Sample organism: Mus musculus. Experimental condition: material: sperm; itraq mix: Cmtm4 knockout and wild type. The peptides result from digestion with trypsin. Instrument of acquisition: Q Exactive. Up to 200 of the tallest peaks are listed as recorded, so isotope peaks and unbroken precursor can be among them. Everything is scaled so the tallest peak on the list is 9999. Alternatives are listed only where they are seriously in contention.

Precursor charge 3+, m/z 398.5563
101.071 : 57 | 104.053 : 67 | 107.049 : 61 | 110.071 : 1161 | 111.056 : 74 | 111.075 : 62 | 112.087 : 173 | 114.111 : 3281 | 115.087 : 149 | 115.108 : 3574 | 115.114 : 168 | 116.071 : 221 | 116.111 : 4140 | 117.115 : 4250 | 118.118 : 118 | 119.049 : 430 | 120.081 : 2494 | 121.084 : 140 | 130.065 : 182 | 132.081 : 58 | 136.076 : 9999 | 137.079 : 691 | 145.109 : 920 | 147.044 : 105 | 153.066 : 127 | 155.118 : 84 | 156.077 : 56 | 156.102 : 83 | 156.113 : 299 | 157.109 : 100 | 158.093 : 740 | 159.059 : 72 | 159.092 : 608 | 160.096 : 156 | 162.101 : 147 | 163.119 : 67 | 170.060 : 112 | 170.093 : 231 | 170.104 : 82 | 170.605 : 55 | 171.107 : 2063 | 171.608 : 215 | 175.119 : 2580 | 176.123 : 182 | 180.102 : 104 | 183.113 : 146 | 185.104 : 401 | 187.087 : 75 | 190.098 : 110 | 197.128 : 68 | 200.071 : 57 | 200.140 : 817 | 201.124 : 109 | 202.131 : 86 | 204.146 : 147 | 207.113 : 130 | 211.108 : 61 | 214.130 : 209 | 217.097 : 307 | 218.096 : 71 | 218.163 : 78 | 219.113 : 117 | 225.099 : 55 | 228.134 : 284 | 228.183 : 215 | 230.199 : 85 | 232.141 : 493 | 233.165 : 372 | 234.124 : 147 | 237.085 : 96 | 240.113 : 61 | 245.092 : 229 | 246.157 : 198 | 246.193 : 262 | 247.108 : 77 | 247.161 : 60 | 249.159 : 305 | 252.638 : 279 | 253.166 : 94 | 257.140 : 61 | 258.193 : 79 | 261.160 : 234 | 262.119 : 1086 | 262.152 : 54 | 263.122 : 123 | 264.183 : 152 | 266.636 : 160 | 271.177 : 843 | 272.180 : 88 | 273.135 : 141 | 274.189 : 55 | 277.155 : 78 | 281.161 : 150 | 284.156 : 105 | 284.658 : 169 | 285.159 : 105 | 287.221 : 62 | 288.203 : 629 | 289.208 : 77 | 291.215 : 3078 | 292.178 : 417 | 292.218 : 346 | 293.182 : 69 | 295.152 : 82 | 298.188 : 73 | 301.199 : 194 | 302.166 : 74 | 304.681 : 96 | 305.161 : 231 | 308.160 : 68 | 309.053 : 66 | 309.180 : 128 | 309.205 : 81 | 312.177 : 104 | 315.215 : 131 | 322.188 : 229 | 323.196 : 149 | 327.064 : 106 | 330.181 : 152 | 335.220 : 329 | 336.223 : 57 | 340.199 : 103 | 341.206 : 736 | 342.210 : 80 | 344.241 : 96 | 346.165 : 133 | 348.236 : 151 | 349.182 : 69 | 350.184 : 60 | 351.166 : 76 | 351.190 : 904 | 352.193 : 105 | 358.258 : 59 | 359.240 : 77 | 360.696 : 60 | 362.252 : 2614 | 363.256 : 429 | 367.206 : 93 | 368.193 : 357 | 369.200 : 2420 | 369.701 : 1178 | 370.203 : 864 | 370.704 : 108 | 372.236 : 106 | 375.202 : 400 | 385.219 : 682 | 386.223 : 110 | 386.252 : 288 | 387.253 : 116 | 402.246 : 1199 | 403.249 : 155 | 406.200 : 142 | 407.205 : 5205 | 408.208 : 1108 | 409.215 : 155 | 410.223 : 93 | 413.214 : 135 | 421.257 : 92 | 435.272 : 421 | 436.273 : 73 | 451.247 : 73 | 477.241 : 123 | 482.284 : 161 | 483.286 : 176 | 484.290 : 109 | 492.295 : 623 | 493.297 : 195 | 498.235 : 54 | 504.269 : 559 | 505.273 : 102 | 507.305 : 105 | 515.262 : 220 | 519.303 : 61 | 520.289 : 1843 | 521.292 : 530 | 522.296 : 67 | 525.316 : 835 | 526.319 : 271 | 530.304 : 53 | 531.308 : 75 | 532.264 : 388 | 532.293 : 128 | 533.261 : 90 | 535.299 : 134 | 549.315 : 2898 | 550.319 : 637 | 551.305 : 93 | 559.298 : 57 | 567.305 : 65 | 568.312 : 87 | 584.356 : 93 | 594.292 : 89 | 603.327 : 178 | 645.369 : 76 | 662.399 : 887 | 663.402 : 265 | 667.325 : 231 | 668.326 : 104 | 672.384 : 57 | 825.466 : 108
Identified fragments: 175.119 (y1), 288.203 (y2), 402.246 (y3), 549.315 (y4), 662.399 (y5), 825.466 (y6), 232.141 (b1), 369.200 (b2), 185.104 (b2^2+), 532.264 (b3), 266.636 (b3^2+), 157.109 (y1-18), 158.093 (y1-17), 271.177 (y2-17), 385.219 (y3-17), 531.308 (y4-18), 532.293 (y4-17), 645.369 (y5-17), 351.190 (b2-18), 204.146 (a1), 341.206 (a2), 504.269 (a3), 200.140 (internal NL-28), 228.134 (internal NL), 233.165 (internal LF-28), 234.124 (internal FN-28), 249.159 (internal YL-28), 261.160 (internal LF), 262.119 (internal FN), 277.155 (internal YL), 375.202 (internal LFN), 110.071 (imm. H), 112.087 (imm. R-17), 120.081 (imm. F), 136.076 (imm. Y), 145.109 (intact tag), 114.111 (tag reporter), 115.108 (tag reporter), 115.114 (tag reporter), 116.111 (tag reporter), 117.115 (tag reporter), 111.075 (imm. H iso1), 118.118 (tag reporter iso1), 121.084 (imm. F iso1), 137.079 (imm. Y iso1), 176.123 (y1 iso1), 263.122 (internal FN iso1), 272.180 (y2-17 iso1), 289.208 (y2 iso1), 342.210 (a2 iso1), 352.193 (b2-18 iso1), 370.203 (b2 iso1), 386.223 (y3-17 iso1), 403.249 (y3 iso1), 505.273 (a3 iso1), 550.319 (y4 iso1), 663.402 (y5 iso1)
Match: (+144.10)-SHYLFNLR [99%]
Mods: an iTRAQ 4-plex tag on the N-terminus; Theoretical neutral mass: 1192.6475 Da; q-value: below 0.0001; Measured neutral mass: 1192.647 Da; Order taken from the database: none